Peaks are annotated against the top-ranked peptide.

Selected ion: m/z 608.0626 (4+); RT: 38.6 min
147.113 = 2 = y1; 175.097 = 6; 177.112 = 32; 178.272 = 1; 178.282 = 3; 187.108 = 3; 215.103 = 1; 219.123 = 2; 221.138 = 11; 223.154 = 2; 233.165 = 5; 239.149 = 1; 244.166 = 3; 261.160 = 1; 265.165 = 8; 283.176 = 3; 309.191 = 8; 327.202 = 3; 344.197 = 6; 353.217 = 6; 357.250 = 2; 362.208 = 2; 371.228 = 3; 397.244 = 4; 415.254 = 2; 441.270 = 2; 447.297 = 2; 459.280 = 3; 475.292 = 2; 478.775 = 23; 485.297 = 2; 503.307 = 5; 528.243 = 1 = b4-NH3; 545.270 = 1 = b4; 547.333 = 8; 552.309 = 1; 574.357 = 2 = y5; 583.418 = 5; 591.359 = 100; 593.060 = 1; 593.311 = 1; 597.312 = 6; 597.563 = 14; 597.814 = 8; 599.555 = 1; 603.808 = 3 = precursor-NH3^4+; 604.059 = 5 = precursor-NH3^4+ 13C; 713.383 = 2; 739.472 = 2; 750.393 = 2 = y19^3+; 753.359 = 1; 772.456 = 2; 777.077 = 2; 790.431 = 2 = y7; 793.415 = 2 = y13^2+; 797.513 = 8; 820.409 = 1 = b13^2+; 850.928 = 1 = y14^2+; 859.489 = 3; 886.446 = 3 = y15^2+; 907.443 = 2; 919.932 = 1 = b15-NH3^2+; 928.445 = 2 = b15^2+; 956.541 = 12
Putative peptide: [+43.0058]-HARHIADLRAYYESEINSLK
Match confidence: 35%

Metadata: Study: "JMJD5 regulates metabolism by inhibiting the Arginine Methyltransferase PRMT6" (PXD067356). Species in the dataset: Homo sapiens and Mus musculus. The sample: genotype: JMJD5 catalytically dead mutant. Protease for the digest: trypsin. The peptide ions were fragmented by HCD; the mass spectrometer was Orbitrap Fusion Lumos.